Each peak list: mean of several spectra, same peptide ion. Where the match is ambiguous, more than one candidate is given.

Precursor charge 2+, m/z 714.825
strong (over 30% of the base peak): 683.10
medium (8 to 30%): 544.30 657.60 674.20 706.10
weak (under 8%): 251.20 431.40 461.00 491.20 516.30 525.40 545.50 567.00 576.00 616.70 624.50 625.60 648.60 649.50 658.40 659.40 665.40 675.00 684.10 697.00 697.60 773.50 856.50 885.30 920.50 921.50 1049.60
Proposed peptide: DYTEM(+15.99)NDLQKR
Probability: 99%
Not ruled out: -
Share of listed intensity explained: 30% | Backbone bonds with an ion: 5 of 10
Assigned peaks: 544.30 -> y(4); 773.50 -> y(6); 920.50 -> y(7); 576.00 -> y(9) 2+; 657.60 -> y(10) 2+; 885.30 -> b(7); 706.10 -> precursor-H2O 2+; 921.50 -> y(7) iso1

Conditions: The sample derives from Rattus norvegicus. Dissociation method: CID. Expect fragment mass errors of up to 0.5 m/z.